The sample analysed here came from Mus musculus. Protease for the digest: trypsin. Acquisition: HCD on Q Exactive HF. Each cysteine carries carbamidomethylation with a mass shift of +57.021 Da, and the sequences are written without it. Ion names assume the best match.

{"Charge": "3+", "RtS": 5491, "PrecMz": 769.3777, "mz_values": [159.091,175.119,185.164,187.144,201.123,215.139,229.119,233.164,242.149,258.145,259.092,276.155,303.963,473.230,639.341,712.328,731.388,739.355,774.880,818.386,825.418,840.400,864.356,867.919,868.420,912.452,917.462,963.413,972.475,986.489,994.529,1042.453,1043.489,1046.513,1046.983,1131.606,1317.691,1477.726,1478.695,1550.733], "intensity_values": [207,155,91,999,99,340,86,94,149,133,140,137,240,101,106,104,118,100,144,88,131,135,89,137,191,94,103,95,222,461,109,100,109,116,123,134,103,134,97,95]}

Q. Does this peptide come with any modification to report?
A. Modifications to report: none.

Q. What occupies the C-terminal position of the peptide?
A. K (lysine).

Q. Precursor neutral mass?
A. By the relation M = (m/z − 1.00728) × 3, M is 2305.111 Da.

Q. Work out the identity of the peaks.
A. {"y2 +EK": 276.155, "y5 +SYL": 639.341, "y8 +ELL": 994.529, "y9 +H": 1131.606, "y10 +W": 1317.691, "y11 +C": 1477.726, "y11^2+": 739.355, "y12^2+ +A": 774.880, "y13^2+ +W": 867.919, "y14^2+ +V": 917.462, "y16^2+ +EE": 1046.513, "b2 +TL": 215.139, "b4 +EE": 473.230, "y2-H2O": 258.145, "a2": 187.144, "internal-LS": 201.123, "internal-EV": 229.119, "internal-EE": 259.092, "Imm-W": 159.091, "y13^2+ iso1": 868.420}

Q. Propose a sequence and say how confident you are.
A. TLEEVWACWHELLSYLEK
How sure: 99%
Other possibilities: n/a

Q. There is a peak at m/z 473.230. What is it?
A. The signal at m/z 473.230 corresponds to b4, namely the first 4 residues (TLEE), charge 1+.

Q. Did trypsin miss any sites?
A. No missed sites.